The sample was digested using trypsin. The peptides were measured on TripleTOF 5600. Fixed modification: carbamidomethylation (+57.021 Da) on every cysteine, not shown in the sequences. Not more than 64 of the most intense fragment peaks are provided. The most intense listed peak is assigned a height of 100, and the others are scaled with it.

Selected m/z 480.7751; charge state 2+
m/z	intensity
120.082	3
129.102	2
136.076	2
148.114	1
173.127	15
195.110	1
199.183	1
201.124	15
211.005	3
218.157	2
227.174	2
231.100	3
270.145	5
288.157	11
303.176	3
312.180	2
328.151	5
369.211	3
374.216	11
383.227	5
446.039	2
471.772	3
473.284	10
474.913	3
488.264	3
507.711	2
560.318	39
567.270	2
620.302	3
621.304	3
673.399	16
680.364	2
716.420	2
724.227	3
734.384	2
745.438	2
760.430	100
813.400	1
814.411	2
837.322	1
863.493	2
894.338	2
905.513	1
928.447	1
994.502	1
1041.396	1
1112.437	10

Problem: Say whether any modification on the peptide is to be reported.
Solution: Negative.

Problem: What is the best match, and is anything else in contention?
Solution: SISISVAGAR
Conf.: confident, 99%

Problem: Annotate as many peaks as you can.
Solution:
173.127 a2
201.124 b2
270.145 b3-18
288.157 b3
303.176 y3
374.216 y4
383.227 b4-18
471.772 parent-18^2+
473.284 y5
560.318 y6
673.399 y7
760.430 y8

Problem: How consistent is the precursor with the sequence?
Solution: By calculation the m/z is 480.7773, which means an error of -4.5 ppm.

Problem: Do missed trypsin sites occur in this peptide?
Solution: Zero.

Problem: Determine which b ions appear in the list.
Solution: b2 and b3.

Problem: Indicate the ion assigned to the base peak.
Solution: The m/z 760.430 peak is y8, meaning the last 8 residues (SISVAGAR), charge 1+.